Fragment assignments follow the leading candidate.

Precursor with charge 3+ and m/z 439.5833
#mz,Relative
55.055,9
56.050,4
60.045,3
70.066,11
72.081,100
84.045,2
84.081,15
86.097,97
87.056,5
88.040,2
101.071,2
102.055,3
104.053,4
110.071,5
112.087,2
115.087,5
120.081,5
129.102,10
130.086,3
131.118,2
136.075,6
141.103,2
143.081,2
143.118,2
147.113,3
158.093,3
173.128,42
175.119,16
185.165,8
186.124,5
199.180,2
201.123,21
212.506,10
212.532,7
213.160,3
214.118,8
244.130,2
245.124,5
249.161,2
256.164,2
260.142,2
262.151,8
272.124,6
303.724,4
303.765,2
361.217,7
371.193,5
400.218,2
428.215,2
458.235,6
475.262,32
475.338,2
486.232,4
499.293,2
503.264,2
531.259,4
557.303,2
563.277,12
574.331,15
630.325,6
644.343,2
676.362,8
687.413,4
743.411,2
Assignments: 175.119 -> y1+, 262.151 -> y2+, 361.217 -> y3+, 475.262 -> y4+, 574.331 -> y5+, 687.413 -> y6+, 260.142 -> b2+, 531.259 -> b5+, 630.325 -> b6+, 743.411 -> b7+, 158.093 -> y1-NH3+, 245.124 -> y2-NH3+, 458.235 -> y4-NH3+, 557.303 -> y5-NH3+, 503.264 -> a5+, 185.165 -> internal VL-CO, 186.124 -> internal VN-CO, 213.160 -> internal VL, 214.118 -> internal VN, 244.130 -> internal KD, 256.164 -> internal GVV, 272.124 -> internal DGV, 371.193 -> internal DGVV, 400.218 -> internal KDGV, 60.045 -> imm. S, 72.081 -> imm. V, 84.081 -> imm. K-NH3, 86.097 -> imm. L/I, 87.056 -> imm. N, 88.040 -> imm. D, 104.053 -> imm. M, 112.087 -> imm. R-NH3
Peptide matches:
1) MKDGVVLVNVSR 0.99
Calculated mass: 1315.7282 Da
Matched intensity: 66%
Protein: D-lactate dehydrogenase (FTRO_0060350, A0A3F3HFV6)
Position in protein: 224-235
Order taken from the database: M1-K2, D3-V5

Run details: Biological source: Fructobacillus tropaeoli. The study examines how the lactic acid bacterium Fructobacillus tropaeoli CRL 2034 makes selenoproteins. Cells were grown with 0 or 5 ppm selenium, and their cell-free extracts were separated by size-exclusion chromatography with selenium detection by ICP-MS. The main selenium peak was then digested and analysed by shotgun proteomics. Recorded for this sample: strain: CRL 2034; material: cell-free extract; medium: MRSf; time: 24 h growth; extract: size-exclusion chromatography selenium peak fraction, trypsin digest. Enzymatic digestion was performed using trypsin. MS2 spectra: HCD, acquired on Q Exactive HF.